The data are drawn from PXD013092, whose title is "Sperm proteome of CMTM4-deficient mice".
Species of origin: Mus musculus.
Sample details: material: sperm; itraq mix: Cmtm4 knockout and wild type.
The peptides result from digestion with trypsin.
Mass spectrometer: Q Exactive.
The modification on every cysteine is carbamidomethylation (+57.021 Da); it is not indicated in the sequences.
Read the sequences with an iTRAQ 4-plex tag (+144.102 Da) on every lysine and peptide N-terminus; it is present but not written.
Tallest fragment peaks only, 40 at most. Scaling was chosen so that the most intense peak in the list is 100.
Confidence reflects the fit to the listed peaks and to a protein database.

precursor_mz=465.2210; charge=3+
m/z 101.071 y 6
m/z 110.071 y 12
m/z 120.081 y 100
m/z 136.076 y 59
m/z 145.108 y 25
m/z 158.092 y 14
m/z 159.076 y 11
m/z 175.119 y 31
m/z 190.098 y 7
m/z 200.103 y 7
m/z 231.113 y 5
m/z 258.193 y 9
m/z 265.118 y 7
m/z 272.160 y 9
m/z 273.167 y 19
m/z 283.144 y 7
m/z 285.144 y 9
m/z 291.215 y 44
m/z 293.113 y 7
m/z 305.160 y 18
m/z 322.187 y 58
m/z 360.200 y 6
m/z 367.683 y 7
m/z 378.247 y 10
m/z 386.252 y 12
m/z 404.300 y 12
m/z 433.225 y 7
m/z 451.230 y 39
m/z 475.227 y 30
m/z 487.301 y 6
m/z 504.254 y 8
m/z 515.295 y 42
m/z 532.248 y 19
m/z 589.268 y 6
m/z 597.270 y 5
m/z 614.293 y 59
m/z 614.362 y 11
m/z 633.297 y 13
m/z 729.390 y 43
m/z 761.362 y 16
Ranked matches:
- QSN[+0.9840]GTFYEFR	secure
Mods: deamidation on N3; Error: -1.4 ppm; Cleavages seen: 9 of 9; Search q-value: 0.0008; Source protein: Protein NipSnap homolog 3B (Nipsnap3b, Q9CQE1); Location: 31-40; Protein's organism: Mus musculus; Residues the ladder does not order: none
Fragment ions:
m/z 101.071 y 6 id imm(Q)
m/z 110.071 y 12 id ?
m/z 120.081 y 100 id imm(F)
m/z 136.076 y 59 id imm(Y)
m/z 145.108 y 25 id cleaved tag
m/z 158.092 y 14 id y1-NH3+
m/z 159.076 y 11 id GT internal
m/z 175.119 y 31 id y1+
m/z 190.098 y 7 id ?
m/z 200.103 y 7 id ?
m/z 231.113 y 5 id ?
m/z 258.193 y 9 id ?
m/z 265.118 y 7 id YE-CO internal
m/z 272.160 y 9 id ?
m/z 273.167 y 19 id b1+
m/z 283.144 y 7 id ?
m/z 285.144 y 9 id ?
m/z 291.215 y 44 id ?
m/z 293.113 y 7 id YE internal
m/z 305.160 y 18 id y2-NH3+
m/z 322.187 y 58 id y2+
m/z 360.200 y 6 id b2+
m/z 367.683 y 7 id ?
m/z 378.247 y 10 id ?
m/z 386.252 y 12 id ?
m/z 404.300 y 12 id ?
m/z 433.225 y 7 id ?
m/z 451.230 y 39 id y3+
m/z 475.227 y 30 id b3+
m/z 487.301 y 6 id ?
m/z 504.254 y 8 id a4+
m/z 515.295 y 42 id ?
m/z 532.248 y 19 id b4+
m/z 589.268 y 6 id ?
m/z 597.270 y 5 id y4-NH3+
m/z 614.293 y 59 id y4+
m/z 614.362 y 11 id ?
m/z 633.297 y 13 id b5+
m/z 729.390 y 43 id ?
m/z 761.362 y 16 id y5+